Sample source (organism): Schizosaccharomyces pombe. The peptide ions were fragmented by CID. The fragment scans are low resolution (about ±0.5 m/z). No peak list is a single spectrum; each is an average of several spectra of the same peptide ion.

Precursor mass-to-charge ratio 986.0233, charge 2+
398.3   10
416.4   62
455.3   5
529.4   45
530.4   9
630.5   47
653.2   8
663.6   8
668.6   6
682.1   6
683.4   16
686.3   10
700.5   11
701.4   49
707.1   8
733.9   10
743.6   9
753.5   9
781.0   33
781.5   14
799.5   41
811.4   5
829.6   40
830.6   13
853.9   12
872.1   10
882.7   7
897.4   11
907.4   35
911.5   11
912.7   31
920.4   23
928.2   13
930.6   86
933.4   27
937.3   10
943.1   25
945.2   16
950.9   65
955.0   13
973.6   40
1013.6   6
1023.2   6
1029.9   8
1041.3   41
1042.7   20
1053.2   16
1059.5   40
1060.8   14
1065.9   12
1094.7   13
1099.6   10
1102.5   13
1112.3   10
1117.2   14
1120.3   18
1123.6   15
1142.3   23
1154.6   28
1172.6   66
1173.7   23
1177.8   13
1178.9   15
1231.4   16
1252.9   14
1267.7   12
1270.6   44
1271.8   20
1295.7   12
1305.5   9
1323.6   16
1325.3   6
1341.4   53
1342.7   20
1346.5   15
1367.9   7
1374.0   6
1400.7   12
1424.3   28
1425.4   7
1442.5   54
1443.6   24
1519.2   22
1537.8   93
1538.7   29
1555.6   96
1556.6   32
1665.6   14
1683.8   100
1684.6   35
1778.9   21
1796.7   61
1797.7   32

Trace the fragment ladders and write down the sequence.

Precursor: m/z 986.0233; charge: 2+; neutral mass: 1970.032 Da.

Start at 19.018 (water plus a proton) and follow the y series from the C-terminus:
y? 416.4: +397.4 = a stretch that the mass alone does not identify
y? 529.4: +113.0 = L/I
y? 630.5: +101.1 = T
y? 701.4: +70.9 = A
y? 829.6: +128.2 = K/Q
y? 930.6: +101.0 = T
y? 1059.5: +128.9 = E
y? 1172.6: +113.1 = L/I
y? 1342.7: +170.1 = possibly A + V, or G + L/I (order not shown)
Step from the last y ion to MH+: 628.3 = a stretch that the mass alone does not identify

b series, read from the N-terminus, beginning at a proton (1.007):
b? 700.5: +699.5 = a stretch that the mass alone does not identify
b? 799.5: +99.0 = V
b? 1041.3: +241.8 = possibly E + L/I, or K/Q + N (order not shown)
b? 1270.6: +229.3 = possibly D + N, or K/Q + T (order not shown)
b? 1341.4: +70.8 = A
b? 1442.5: +101.1 = T
b? 1555.6: +113.1 = L/I
b? 1683.8: +128.2 = K/Q
b? 1796.7: +112.9 = L/I
Delta (MH+ - H2O - last b): 156.3 = R

Across the two ladders, b 700.5 to the complement of y 1342.7: 71.2 = A

Together the steps give [628.3]AVLET(K/Q)ATL(K/Q)LR, with each open stretch written as its mass. Each L may be isoleucine.

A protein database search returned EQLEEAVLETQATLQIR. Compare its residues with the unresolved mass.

628.3: EQLEE, 628.270 by calculation
The whole peptide comes to 1970.032 Da, against 1970.032 measured.

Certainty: 0.99
Peaks accounted for: 1683.8 (b15); 1555.6 (b14); 1537.8 (b14-H2O); 930.6 (y8); 1172.6 (y10); 416.4 (y3); 1796.7 (b16); 1442.5 (b13); 1341.4 (b12); 701.4 (y6); 630.5 (y5); 529.4 (y4); 1270.6 (b11); 799.5 (b7); 1041.3 (b9); 829.6 (y7); 1059.5 (y9); 1797.7 (b16 iso1); 1556.6 (b14 iso1); 1154.6 (y10-H2O); 1443.6 (b13 iso1); 1173.7 (y10 iso1); 1778.9 (b16-H2O); 1342.7 (y12); 1323.6 (b12-H2O); 683.4 (b6-NH3 or y6-H2O); 781.5 (b7-H2O); 830.6 (y7 iso1); 700.5 (b6); 398.3 (y3-H2O); 530.4 (y4 iso1); 1013.6 (a9); 682.1 (b6-H2O); 811.4 (y7-H2O)